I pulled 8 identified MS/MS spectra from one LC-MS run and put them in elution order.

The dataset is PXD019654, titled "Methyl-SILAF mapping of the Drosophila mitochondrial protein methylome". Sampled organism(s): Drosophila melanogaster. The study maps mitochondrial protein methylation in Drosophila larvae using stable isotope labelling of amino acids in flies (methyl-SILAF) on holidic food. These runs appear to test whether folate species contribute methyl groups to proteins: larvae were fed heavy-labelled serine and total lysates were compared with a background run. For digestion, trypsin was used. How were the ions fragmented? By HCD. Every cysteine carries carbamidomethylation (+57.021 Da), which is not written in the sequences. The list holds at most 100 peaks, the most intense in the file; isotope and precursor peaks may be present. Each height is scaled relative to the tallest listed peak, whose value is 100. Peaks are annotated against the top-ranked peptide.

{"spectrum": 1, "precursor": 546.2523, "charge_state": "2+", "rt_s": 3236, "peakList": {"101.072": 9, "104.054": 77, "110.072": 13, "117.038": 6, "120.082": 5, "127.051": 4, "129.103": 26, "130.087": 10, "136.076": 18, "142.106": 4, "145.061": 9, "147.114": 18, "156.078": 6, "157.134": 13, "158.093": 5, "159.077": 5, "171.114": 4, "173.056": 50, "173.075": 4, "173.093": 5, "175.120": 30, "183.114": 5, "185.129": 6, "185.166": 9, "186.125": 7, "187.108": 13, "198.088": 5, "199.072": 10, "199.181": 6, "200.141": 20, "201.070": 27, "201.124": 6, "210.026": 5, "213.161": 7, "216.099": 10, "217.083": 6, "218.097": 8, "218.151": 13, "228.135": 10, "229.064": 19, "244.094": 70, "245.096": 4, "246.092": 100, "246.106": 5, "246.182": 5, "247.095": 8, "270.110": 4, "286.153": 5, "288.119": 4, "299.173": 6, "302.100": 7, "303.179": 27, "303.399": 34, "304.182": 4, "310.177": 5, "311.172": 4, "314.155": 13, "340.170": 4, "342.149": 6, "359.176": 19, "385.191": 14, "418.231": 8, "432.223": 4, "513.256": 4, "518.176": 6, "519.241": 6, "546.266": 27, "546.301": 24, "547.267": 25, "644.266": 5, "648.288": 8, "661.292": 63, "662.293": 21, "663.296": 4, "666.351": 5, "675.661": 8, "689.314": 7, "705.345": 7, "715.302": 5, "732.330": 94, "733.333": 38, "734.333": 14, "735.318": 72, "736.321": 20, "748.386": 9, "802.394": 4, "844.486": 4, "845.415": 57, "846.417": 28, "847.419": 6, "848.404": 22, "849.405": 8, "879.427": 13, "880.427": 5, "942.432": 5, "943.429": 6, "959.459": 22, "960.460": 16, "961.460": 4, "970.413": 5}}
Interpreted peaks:
ion	m/z
b2	246.09
y6	732.33
imm M	104.05
int NE	244.09
y5	661.29
y7	845.42
y6 isotope	733.33
y1	175.12
y7 isotope	846.42
y2	303.18
y8	959.46
y5 isotope	662.29
int NL-CO	200.14
b2-NH3	229.06
b3	359.18
y8 isotope	960.46
y6 2nd isotope	734.33
int LA-CO	157.13
int NL	228.14
int NE-CO	216.10
imm Q	101.07
b2 isotope	247.10
a2	218.10
b3-NH3	342.15
y8-NH3 isotope	943.43
int LA	185.13
int NLA	299.17
y7 2nd isotope	847.42
y1-NH3	158.09
y5-NH3	644.27
y8-NH3	942.43
y6-NH3	715.30
y2-NH3	286.15
y5 2nd isotope	663.30
int NE isotope	245.10
y3	432.22
y8 2nd isotope	961.46
y2 isotope	304.18
Best hit: MNLADNEQR with an M+1 precursor (confidence 99%)

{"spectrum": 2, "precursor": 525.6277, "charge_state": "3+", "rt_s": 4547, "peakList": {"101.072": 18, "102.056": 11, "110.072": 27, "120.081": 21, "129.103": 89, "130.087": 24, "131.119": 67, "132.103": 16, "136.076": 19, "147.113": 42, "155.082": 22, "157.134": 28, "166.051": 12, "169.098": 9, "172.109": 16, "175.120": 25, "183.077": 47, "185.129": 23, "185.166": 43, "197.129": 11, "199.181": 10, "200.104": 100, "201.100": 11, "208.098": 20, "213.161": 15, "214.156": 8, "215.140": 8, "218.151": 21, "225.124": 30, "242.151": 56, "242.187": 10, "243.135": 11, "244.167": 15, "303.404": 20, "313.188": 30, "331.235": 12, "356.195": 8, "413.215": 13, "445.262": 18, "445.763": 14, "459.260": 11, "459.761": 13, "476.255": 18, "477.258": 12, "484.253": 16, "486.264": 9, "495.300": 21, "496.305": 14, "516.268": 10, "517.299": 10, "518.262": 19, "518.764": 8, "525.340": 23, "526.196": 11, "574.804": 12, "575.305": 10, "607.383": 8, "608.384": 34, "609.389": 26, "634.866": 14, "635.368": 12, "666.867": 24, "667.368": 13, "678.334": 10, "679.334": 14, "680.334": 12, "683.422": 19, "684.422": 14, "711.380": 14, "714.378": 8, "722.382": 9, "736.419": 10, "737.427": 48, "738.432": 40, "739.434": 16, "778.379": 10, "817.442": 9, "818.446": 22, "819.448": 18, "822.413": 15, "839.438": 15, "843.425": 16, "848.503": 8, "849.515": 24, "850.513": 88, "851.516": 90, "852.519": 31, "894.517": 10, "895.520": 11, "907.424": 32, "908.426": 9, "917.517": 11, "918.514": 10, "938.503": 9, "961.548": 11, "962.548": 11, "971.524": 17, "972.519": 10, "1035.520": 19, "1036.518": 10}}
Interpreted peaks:
ion	m/z
y1-H2O	129.10
b2	242.15
y1	147.11
y8	907.42
b3	313.19
b2-NH3	225.12
y1-NH3	130.09
y12^2	666.87
y2	218.15
y9^2	518.26
y9	1035.52
imm Q	101.07
y9-CH4SO	971.52
y8-CH4SO	843.43
y12-CH4SO^2	634.87
y12^2 isotope	667.37
y10^2	574.80
y3	331.24
y12-CH4SO^2 isotope	635.37
imm E	102.06
y9 isotope	1036.52
y7	778.38
y9-CH4SO isotope	972.52
y5	517.30
y10^2 isotope	575.31
y8 isotope	908.43
y13-NH3^2	722.38
y9-CH4SO^2	486.26
y9^2 isotope	518.76
a2	214.16
b13^2	714.38
Best hit: LQALIKENM[Oxidation]GELAK with an M+1 precursor (confidence 99%)

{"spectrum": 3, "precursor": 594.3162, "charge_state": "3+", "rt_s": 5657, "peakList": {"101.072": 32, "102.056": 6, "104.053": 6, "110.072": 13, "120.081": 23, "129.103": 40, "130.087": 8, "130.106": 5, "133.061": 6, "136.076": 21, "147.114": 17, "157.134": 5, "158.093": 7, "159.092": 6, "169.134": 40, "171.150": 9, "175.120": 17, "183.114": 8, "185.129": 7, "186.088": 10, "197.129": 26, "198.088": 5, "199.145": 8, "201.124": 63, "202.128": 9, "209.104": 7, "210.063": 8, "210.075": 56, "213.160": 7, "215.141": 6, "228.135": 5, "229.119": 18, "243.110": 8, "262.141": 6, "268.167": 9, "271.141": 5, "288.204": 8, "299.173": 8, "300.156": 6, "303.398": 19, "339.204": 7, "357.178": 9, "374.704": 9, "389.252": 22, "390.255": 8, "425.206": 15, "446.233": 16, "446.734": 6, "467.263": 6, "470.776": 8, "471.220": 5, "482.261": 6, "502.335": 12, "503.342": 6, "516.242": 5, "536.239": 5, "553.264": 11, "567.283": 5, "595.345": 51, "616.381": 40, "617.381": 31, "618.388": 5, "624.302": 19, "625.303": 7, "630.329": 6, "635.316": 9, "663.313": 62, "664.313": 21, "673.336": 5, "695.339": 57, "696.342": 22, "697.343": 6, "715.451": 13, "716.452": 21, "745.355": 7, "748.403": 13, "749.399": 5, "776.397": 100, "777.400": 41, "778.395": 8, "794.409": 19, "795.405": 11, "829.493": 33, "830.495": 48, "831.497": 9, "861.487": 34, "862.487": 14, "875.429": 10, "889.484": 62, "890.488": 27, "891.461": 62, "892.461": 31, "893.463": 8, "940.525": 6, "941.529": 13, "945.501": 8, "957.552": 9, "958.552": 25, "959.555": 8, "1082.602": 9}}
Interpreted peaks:
ion	m/z
b6	776.40
y8	891.46
b7	889.48
b5	663.31
y6	695.34
b6 isotope	777.40
y1-H2O	129.10
a7	861.49
imm Q	101.07
y8 isotope	892.46
b7 isotope	890.49
imm F	120.08
y6 isotope	696.34
imm Y	136.08
b5 isotope	664.31
y5	624.30
y7	794.41
y1	147.11
y8^2	446.23
y3	425.21
a7 isotope	862.49
a6	748.40
y7 isotope	795.41
y4	553.26
a5	635.32
int PVA	268.17
y1-NH3	130.09
y8 2nd isotope	893.46
int PVAA	339.20
y5 isotope	625.30
int PVAAQ	467.26
int PVAAQY	630.33
y8^2 isotope	446.73
imm E	102.06
y2	262.14
y6 2nd isotope	697.34
y4-NH3	536.24
a6 isotope	749.40
y1-H2O isotope	130.11
int AAQ	271.14
int TREE	516.24
Best hit: FTREEIIPVAAQYDK with an M+1 precursor (confidence 99%)

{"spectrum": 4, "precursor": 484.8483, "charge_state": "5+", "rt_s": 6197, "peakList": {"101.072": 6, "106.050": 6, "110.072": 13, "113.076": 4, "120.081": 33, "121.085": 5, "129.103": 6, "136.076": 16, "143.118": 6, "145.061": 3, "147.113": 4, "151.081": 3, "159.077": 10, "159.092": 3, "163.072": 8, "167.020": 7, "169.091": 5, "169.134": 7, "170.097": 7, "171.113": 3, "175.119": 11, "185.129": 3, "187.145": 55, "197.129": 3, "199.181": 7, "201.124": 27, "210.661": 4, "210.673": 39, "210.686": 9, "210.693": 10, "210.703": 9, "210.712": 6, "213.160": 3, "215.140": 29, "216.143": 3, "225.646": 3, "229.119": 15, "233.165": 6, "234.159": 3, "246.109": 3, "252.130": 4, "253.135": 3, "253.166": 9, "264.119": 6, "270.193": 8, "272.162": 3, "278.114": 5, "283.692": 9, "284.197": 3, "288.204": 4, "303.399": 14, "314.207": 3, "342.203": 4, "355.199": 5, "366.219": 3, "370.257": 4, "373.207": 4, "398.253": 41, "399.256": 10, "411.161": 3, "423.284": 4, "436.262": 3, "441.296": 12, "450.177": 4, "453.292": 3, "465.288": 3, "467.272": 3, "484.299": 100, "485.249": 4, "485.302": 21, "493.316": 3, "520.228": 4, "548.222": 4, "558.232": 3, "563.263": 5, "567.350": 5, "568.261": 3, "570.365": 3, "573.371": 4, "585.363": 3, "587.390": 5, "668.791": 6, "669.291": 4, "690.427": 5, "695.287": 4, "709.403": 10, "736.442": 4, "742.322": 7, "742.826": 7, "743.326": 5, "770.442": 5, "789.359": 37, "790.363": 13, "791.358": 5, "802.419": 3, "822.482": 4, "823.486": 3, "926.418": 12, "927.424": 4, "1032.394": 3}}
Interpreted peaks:
ion	m/z
b3	398.25
y6	789.36
imm F	120.08
y6 isotope	790.36
imm H	110.07
y7	926.42
y1	175.12
b3 isotope	399.26
b6	709.40
b2-NH3	253.17
b2	270.19
y12^2	742.32
y12^2 isotope	742.83
imm Q	101.07
y11^2	668.79
y12^2 2nd isotope	743.33
b6^2	355.20
y4	563.26
imm F isotope	121.09
int DLI	342.20
b7	822.48
a3	370.26
y3	450.18
y7 isotope	927.42
y11^2 isotope	669.29
int SDAH	411.16
b7 isotope	823.49
Best hit: LRQPVDLIFSDAHHPELCDR with an M+2 precursor (confidence 99%)

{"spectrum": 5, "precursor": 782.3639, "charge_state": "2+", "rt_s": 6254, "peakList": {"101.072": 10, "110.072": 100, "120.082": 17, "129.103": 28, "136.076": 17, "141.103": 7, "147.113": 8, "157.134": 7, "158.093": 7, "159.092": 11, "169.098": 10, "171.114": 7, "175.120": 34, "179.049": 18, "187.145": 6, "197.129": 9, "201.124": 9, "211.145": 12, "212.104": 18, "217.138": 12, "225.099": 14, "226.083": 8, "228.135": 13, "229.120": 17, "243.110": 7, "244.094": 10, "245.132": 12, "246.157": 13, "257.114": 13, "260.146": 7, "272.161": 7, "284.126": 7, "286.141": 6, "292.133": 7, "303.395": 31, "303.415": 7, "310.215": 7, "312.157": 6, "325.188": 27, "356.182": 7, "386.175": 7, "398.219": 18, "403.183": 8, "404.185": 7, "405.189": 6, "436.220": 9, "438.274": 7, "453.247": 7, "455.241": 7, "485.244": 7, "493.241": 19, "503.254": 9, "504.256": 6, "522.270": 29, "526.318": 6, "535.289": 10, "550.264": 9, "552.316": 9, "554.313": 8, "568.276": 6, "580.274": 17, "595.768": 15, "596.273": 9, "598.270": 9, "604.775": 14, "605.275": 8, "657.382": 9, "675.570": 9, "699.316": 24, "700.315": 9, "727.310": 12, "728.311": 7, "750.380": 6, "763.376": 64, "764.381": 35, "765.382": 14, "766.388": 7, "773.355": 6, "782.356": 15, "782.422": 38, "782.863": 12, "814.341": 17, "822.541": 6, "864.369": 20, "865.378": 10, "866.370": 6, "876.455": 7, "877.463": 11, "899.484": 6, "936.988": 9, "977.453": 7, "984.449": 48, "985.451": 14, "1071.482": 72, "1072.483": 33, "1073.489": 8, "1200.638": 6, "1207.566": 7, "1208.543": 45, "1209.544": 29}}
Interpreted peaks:
ion	m/z
imm H	110.07
y9	1071.48
y8	984.45
y10	1208.54
y1	175.12
y9 isotope	1072.48
y10 isotope	1209.54
y5	699.32
b4	493.24
a2	229.12
y6	814.34
b5	580.27
imm Y	136.08
p^2	782.36
y10-H2O^2	595.77
y8 isotope	985.45
y10^2	604.78
b2	257.11
p^2 isotope	782.86
y5 isotope	700.32
y10-H2O^2 isotope	596.27
y9 2nd isotope	1073.49
y10^2 isotope	605.28
b3	356.18
y1-NH3	158.09
int GLD	286.14
p-H2O^2	773.36
b7	750.38
Best hit: [Formyl]-DIVHSGLDYTMER (confidence 85%)

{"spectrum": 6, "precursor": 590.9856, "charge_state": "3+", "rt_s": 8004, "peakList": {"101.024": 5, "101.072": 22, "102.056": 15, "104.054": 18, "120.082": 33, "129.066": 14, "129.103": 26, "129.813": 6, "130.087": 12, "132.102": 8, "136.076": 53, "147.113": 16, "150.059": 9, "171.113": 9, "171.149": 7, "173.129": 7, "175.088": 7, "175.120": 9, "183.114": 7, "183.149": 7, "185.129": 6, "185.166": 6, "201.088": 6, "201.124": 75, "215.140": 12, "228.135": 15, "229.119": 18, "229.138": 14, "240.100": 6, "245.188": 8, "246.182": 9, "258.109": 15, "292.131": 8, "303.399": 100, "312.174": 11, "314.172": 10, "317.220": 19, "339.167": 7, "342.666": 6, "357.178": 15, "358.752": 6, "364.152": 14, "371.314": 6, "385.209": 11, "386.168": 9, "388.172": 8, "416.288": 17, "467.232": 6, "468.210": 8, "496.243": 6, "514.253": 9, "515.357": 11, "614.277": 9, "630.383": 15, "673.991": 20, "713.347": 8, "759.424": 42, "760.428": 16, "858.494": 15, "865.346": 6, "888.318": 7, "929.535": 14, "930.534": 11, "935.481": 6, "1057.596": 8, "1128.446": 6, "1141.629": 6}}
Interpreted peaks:
ion	m/z
a2	201.12
y7	759.42
y1-H2O	129.10
imm Q	101.07
y3	317.22
b2	229.12
y4	416.29
y1	147.11
y7 isotope	760.43
y6	630.38
y8	858.49
imm E	102.06
b3	357.18
y9	929.54
y1-NH3	130.09
y9 isotope	930.53
y5	515.36
int DVVA	385.21
int DVV	314.17
y2	246.18
b5	614.28
int QEQ	386.17
y10	1057.60
b6	713.35
b4-H2O	468.21
b3-H2O	339.17
Best hit: DIQEQVQAVEDVVAVK with an M+1 precursor (confidence 99%)

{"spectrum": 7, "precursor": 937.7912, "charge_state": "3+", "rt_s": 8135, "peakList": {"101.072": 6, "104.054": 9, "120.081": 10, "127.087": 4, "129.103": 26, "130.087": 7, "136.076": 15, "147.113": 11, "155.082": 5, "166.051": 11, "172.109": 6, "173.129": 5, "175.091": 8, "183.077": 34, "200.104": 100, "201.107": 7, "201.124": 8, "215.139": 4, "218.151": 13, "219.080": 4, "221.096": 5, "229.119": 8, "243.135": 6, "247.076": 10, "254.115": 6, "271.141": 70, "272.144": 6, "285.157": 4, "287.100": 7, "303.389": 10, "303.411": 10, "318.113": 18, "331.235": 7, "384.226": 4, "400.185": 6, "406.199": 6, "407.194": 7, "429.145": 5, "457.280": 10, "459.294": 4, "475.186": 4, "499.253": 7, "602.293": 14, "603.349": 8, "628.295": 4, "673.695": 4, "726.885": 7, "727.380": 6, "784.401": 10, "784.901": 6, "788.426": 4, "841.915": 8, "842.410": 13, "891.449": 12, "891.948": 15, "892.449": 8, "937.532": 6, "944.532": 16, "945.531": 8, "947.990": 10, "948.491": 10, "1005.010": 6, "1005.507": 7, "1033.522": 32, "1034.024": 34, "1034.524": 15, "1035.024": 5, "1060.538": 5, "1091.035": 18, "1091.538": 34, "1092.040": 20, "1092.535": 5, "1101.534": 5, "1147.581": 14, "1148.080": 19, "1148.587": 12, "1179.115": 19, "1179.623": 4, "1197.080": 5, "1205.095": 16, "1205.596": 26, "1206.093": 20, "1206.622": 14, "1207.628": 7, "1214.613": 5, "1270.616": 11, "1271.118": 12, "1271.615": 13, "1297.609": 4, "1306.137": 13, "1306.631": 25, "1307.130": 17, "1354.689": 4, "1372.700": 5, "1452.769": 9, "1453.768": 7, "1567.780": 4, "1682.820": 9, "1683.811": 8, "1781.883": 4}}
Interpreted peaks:
ion	m/z
b2	200.10
b3	271.14
y20^2 isotope	1034.02
y21^2 isotope	1091.54
b2-NH3	183.08
y20^2	1033.52
y1-H2O	129.10
y23^2 isotope	1205.60
y25^2 isotope	1306.63
y23^2 2nd isotope	1206.09
y21^2 2nd isotope	1092.04
y22^2 isotope	1148.08
y21^2	1091.04
int AMD	318.11
y25^2 2nd isotope	1307.13
y23^2	1205.10
y10	944.53
y20^2 2nd isotope	1034.52
y17^2 isotope	891.95
y22^2	1147.58
y12	1206.62
y2	218.15
y24^2 2nd isotope	1271.62
y25^2	1306.14
y16^2 isotope	842.41
y24^2 isotope	1271.12
y17^2	891.45
y22^2 2nd isotope	1148.59
y24^2	1270.62
y1	147.11
y15^2	784.40
imm F	120.08
y18^2 isotope	948.49
y18^2	947.99
int MD	247.08
imm M	104.05
y14	1452.77
y16	1682.82
y2-NH3	201.12
y16 isotope	1683.81
y7	603.35
y10 isotope	945.53
y16^2	841.92
int DL	229.12
y17^2 2nd isotope	892.45
y14^2	726.89
y3	331.24
b2 isotope	201.11
y14 isotope	1453.77
y12 isotope	1207.63
y19^2 isotope	1005.51
int DGN	287.10
y1-NH3	130.09
y15^2 isotope	784.90
b3-NH3	254.12
b3 isotope	272.14
a2	172.11
imm Q	101.07
y19^2	1005.01
int LDGN	400.19
y21^2 3rd isotope	1092.54
y20^2 3rd isotope	1035.02
y17	1781.88
y5	459.29
int GNLV	384.23
y9	788.43
int MDLD	475.19
int GNL	285.16
int MD-CO	219.08
y15	1567.78
y25-NH3^2	1297.61
Best hit: AQAMDLDGNLVDDFVFDRGQGSGALAK with an M+1 precursor (confidence 99%)

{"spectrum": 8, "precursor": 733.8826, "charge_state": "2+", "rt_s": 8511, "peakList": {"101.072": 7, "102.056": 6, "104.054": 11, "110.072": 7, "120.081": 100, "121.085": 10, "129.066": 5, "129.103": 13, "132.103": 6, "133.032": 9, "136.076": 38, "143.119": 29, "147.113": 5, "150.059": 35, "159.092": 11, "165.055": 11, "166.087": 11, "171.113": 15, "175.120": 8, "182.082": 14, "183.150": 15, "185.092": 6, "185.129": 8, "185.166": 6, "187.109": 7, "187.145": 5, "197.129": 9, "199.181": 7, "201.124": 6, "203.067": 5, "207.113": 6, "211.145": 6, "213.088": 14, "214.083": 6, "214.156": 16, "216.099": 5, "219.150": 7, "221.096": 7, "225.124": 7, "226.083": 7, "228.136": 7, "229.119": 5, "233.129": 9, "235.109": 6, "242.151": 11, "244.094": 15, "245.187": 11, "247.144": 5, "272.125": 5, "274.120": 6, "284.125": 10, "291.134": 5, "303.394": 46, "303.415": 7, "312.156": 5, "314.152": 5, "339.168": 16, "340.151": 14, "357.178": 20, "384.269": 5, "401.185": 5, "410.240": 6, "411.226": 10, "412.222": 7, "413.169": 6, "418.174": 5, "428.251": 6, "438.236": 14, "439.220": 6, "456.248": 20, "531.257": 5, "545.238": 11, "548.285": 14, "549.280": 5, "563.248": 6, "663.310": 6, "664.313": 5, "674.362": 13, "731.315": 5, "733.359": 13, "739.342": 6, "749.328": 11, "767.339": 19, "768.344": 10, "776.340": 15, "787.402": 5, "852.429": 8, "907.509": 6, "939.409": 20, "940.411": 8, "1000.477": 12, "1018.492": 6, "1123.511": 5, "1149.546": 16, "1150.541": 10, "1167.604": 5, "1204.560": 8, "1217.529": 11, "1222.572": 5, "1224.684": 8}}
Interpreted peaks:
ion	m/z
imm F	120.08
b3	357.18
b4	456.25
b3-H2O	339.17
a2	214.16
b3-NH3	340.15
b4-H2O	438.24
b10-H2O	1000.48
b2	242.15
y2	245.19
imm F isotope	121.09
b12-H2O	1204.56
a1	101.07
b2-NH3	225.12
a4	428.25
int PSFSGS	563.25
y1	132.10
b4-NH3	439.22
b10	1018.49
b7	787.40
int DVP	312.16
b12	1222.57
Best hit: QIDVPSFSGSFGIL (confidence 99%)